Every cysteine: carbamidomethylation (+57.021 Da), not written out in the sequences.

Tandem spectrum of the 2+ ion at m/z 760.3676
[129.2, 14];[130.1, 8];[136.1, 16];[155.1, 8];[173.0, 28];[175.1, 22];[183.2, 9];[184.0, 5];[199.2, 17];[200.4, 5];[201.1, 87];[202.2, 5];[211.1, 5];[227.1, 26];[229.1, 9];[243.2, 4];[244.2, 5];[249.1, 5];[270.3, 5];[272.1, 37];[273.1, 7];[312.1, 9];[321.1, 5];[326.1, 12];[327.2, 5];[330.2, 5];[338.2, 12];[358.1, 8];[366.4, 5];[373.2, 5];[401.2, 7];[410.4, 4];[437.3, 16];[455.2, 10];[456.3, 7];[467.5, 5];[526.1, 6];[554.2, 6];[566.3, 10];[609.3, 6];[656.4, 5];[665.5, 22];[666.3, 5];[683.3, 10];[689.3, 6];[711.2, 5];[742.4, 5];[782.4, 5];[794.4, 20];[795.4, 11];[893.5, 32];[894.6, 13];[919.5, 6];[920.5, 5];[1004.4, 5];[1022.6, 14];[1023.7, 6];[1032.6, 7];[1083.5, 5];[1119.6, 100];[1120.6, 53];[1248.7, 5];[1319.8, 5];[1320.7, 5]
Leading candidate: AEAEPEVEVEVYR (confidence 99%)
PTMs: none
Theoretical neutral mass: 1518.7202 Da
Error: +0.3 ppm
Bonds covered: 11 of 12
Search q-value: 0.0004
Precursor neutral mass: 1518.721 Da
Order not shown by the fragments: A1-E2
Peak labels:
175.1,y1
338.2,y2
437.3,y3
566.3,y4
665.5,y5
794.4,y6
893.5,y7
1022.6,y8
1119.6,y9
1248.7,y10
1319.8,y11
201.1,b2
272.1,b3
401.2,b4
1083.5,b10
321.1,y2-NH3
183.2,b2-H2O
609.3,b6-H2O
173.0,a2
244.2,a3
373.2,a4
136.1,Imm-Y
666.3,y5 isotope
795.4,y6 isotope
894.6,y7 isotope
1023.7,y8 isotope
1120.6,y9 isotope

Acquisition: Derived from Rattus norvegicus. Conditions of this sample: material: cortical neuron lysate; time: 7 days in vitro; extract: GST-14-3-3 epsilon pull-down. The proteins had been digested by trypsin. MS/MS acquired on Orbitrap Fusion. The fragment scans are low resolution (about ±0.5 m/z).